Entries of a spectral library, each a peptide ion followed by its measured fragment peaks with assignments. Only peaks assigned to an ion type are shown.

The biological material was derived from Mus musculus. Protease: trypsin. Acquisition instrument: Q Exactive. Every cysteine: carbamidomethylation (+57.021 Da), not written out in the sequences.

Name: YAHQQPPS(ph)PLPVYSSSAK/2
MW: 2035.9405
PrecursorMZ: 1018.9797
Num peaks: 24
129.102 11 y1-18
147.113 19 y1
209.103 8 int AH
218.149 7 y2
257.125 11 int QQ
266.124 69 int HQ
305.182 9 y3
354.155 20 b3-18
372.165 80 b3
394.183 33 int HQQ
479.247 30 y5
500.225 58 b4
572.249 10 int PPS(ph)PL
610.276 10 b5-18
611.259 9 b5-17
628.284 100 b5
642.306 21 y6
838.429 63 y8
891.421 10 b8-98
1048.569 46 y10
1117.591 61 y11-98
1214.639 11 y12-98
1311.679 36 y13-98
1409.665 22 y13
Match confidence: 99%

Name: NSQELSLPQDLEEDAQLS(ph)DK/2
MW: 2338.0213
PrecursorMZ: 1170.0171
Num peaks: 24
202.082 11 b2
216.098 20 int SQ
226.119 15 int PQ
258.108 31 int QE
312.130 11 b3-18
327.128 9 int SQE-18
330.141 28 b3
331.163 17 y3-98
341.147 15 int PQD
345.140 24 int SQE
371.192 16 int QEL
442.157 17 b4-17
444.246 22 y4-98
459.183 44 b4
641.288 46 b6-18
643.345 28 y6-98
741.319 9 y6
754.375 10 b7-18
758.364 14 y7-98
887.405 12 y8-98
1129.539 9 y10-98
1244.561 10 y11-98
1469.675 100 y13-98
1567.646 12 y13
Match confidence: 99%